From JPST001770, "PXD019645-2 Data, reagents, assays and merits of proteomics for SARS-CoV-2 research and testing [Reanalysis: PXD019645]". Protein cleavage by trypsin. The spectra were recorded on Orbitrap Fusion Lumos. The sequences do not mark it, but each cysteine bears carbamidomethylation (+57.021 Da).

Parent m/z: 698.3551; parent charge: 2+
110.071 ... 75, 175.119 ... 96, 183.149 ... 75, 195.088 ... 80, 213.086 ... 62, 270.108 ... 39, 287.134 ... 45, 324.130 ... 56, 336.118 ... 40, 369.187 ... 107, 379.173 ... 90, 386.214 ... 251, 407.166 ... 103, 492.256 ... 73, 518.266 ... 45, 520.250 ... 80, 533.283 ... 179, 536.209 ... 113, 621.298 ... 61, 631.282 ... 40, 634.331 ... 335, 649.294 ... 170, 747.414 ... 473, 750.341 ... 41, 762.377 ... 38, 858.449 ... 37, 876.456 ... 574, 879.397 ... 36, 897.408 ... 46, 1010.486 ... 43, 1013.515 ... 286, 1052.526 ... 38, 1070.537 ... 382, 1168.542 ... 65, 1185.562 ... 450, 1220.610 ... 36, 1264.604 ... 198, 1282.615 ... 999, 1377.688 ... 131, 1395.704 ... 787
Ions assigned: 175.119 y1 +R, 386.214 y3 +PN, 533.283 y4 +F, 634.331 y5 +T, 747.414 y6 +L, 876.456 y7 +E, 1013.515 y8 +H, 1070.537 y9 +G, 1185.562 y10 +D, 1282.615 y11 +P, 520.250 b5, 649.294 b6 +E, 762.377 b7 +L, 1010.486 b9 +TF, 369.187 y3-NH3, 858.449 y7-H2O, 1052.526 y9-H2O, 1168.542 y10-NH3, 1264.604 y11-H2O, 631.282 b6-H2O, 183.149 a2, 492.256 a5, 621.298 a6, 1395.704 p, 195.088 internal-GH, 213.086 internal-PD, 270.108 internal-PDG, 324.130 internal-GHE, 407.166 internal-PDGH, 536.209 internal-PDGHE, 110.071 imm. H
Call: LPDGHELTFPNR (confidence 99%)
Modified residues: none
Elemental formula: C62H94N18O19
Calculated monoisotopic mass: 1394.6943 Da
Precursor mass error: +1.0 ppm
Share of listed intensity explained: 93%
Bonds covered: 10 of 11
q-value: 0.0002
Precursor neutral mass: 1394.696 Da
Residues the ladder does not order: P10-N11